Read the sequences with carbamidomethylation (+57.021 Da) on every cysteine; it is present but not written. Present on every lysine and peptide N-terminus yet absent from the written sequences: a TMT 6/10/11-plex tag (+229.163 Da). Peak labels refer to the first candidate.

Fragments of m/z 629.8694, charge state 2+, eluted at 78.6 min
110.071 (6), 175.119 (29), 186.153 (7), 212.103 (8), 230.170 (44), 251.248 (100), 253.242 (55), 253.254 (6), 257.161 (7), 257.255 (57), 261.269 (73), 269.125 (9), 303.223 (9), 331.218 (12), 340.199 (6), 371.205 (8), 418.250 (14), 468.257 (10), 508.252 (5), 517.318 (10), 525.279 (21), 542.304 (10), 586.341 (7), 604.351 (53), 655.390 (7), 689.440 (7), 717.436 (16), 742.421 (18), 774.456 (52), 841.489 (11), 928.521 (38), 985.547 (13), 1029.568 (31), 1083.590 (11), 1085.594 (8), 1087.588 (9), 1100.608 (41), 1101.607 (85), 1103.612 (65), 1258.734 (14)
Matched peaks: y1 +R = 175.119, y5 = 542.304, y6 +I = 655.390, y7 +S = 742.421, y8 +V = 841.489, y9 +S = 928.521, b1 +T = 331.218, b2 +S = 418.250, b3 +V = 517.318, b4 +S = 604.351, b5 +I = 717.436, b6 +G = 774.456, b8 +PN = 985.547, y2-NH3 = 257.161, y3-NH3 = 371.205, y4-NH3 = 468.257, y5-NH3 = 525.279, b4-H2O = 586.341, a1 = 303.223, a5 = 689.440, parent = 1258.734, GPN internal = 269.125, tag ion = 230.170
Peptide call: TSVSIGPNVR 99%
Elemental formula: C51[13C]4H96N15[15N]O17; Error: -0.1 ppm; Matched intensity: 42%; Bond coverage: 8 of 9; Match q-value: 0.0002; Protein match: ADP-ribosylation factor 1 (MGAL_10B027384, A0A8B6D0Q7); Taxon: Mytilus galloprovincialis; Precursor neutral mass: 1257.724 Da; Order not fixed by the main ion series: P7-N8

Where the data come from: The sample comes from Mytilus galloprovincialis. Mediterranean mussels were exposed for 7 and 28 days to seawater (control), an acetone solvent control, or 10 µg/L of the flame retardant TDCPP, and their gill proteomes were compared. Gill protein pools from the six treatments were labelled with TMT 6-plex, with one pool per treatment in each of three multiplexed experiments. Each experiment was split into eight high-pH reversed-phase fractions. Conditions of this sample: run type: fraction series; material: gills; mixed conditions: control, solvent control (acetone) and TDCPP 10 µg/L at 7 and 28 days; extract: high pH reversed-phase peptide fraction; fraction: fraction 6. Enzyme: trypsin. The data come from LTQ Orbitrap Elite.